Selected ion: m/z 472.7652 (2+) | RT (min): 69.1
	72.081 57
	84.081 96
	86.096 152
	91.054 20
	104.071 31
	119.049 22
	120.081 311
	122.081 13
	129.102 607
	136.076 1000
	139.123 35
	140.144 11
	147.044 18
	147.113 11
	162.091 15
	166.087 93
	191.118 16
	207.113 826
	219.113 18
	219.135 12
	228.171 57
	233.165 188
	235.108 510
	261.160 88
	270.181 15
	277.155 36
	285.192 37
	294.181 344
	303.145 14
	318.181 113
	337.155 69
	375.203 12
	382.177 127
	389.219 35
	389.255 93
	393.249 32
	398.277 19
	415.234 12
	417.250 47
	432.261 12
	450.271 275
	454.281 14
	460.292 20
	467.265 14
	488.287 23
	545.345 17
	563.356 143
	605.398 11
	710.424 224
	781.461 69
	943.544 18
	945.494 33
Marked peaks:
136.076 → imm. Y
207.113 → a2
235.108 → b2
294.181 → y2
120.081 → imm. F
450.271 → y4
710.424 → y6
233.165 → internal FI-CO
86.096 → imm. L/I
563.356 → y5
382.177 → b3
318.181 → internal FIG
84.081 → imm. K-NH3
166.087 → y1
261.160 → internal FI
781.461 → y7
228.171 → internal VK
72.081 → imm. V
417.250 → internal FIGV
285.192 → internal GVK
277.155 → y2-NH3
389.219 → internal AFIG
393.249 → y3
398.277 → internal IGVK
219.113 → internal AF
191.118 → internal AF-CO
270.181 → internal IGV
432.261 → y4-H2O
Ranked matches:
- YAFIGVKF | confident, 99%
Mass error: -0.9 ppm
Matched intensity: 81%
Cleavages seen: 7 of 7
Protein match: C-C chemokine receptor type 7 (CCR7, P32248)
Organism: Homo sapiens
Neutral mass: 943.516 Da
Residues the ladder does not order: none

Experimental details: The study covers Homo sapiens and Human immunodeficiency virus 1. The workflow contained no protease digestion step. Spectra were acquired on Q Exactive HF.